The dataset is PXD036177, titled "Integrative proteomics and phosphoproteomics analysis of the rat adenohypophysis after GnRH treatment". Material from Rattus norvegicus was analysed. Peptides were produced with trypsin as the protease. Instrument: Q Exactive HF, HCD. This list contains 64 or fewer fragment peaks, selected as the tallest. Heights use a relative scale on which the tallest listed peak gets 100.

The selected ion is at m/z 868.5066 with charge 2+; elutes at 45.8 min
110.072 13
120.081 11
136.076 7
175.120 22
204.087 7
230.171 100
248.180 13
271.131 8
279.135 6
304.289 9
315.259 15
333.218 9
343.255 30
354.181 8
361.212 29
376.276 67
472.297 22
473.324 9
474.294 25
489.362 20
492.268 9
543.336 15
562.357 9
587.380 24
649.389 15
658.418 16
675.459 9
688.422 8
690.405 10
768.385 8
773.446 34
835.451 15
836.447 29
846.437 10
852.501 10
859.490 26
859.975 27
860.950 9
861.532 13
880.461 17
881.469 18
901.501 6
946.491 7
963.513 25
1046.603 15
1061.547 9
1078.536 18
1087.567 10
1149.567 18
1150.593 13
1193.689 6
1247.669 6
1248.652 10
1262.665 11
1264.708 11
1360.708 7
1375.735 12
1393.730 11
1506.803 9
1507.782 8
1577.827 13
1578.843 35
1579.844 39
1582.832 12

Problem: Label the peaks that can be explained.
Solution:
376.276: y1+
489.362: y2+
675.459: y4+
861.532: y6+
1046.603: y8+
1193.689: y9+
1264.708: y10+
1393.730: y11+
343.255: b1+
472.297: b2+
543.336: b3+
690.405: b4+
1061.547: b8+
1247.669: b10+
1375.735: y11-H2O+
315.259: a1+
859.490: precursor-H2O++
859.975: precursor-NH3++
120.081: imm F
230.171: tag ion

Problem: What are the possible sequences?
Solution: [TMT6plex]-LEAFGQGESVLK[TMT6plex] - high, 99%

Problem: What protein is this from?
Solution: Misato mitochondrial distribution and morphology regulator 1 (Msto1, A0A8I6AIT8), residues 188 to 199.

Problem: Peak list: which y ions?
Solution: y1, y2, y4, y6, y8, y9, y10 and y11.

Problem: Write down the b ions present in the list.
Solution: b1, b2, b3, b4, b8 and b10.